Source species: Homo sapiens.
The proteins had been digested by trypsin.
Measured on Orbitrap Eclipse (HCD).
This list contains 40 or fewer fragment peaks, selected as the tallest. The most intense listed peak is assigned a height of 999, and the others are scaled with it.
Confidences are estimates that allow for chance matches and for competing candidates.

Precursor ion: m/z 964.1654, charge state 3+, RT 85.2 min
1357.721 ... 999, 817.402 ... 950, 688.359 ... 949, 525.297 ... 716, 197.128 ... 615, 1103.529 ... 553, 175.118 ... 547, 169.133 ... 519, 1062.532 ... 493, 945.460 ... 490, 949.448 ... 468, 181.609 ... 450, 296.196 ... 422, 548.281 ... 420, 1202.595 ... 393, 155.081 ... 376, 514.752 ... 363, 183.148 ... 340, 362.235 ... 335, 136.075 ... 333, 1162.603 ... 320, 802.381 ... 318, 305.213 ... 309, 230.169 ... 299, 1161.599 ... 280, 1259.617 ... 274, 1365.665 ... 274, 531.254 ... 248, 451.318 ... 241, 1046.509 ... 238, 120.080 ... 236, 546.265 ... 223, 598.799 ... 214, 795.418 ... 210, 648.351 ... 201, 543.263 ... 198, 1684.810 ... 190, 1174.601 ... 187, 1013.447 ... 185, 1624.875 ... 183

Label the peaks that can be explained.
120.080 [imm F] | 136.075 [imm Y] | 155.081 [int. GP] | 169.133 [int. PV-CO] | 175.118 [y1] | 197.128 [int. PV] | 296.196 [int. PVV] | 305.213 [tag ion] | 362.235 [b1] | 525.297 [b2] | 531.254 [y4-NH3] | 548.281 [y4] | 688.359 [b3] | 802.381 [y7-CH4SO] | 817.402 [b4] | 945.460 [b5] | 949.448 [y8-CH4SO] | 1013.447 [y8] | 1046.509 [b6] | 1062.532 [y9-CH4SO] | 1103.529 [b7] | 1161.599 [y10-CH4SO] | 1162.603 [y10-CH4SO 13C] | 1174.601 [a8] | 1202.595 [b8] | 1259.617 [b9] | 1357.721 [y12-CH4SO] | 1624.875 [y15-CH4SO]

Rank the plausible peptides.
[TMTpro]-GYYEQTGVGPLPVVLFNGM[Oxidation]PFER
Estimated confidence: high
Runners-up: none close

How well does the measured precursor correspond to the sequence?
The m/z calculates to 964.1638, so the error is +1.7 ppm.

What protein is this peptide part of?
UDP-glucose:glycoprotein glucosyltransferase 1 (UGGT1, Q9NYU2), residues 621 to 643.

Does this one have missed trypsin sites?
No, none.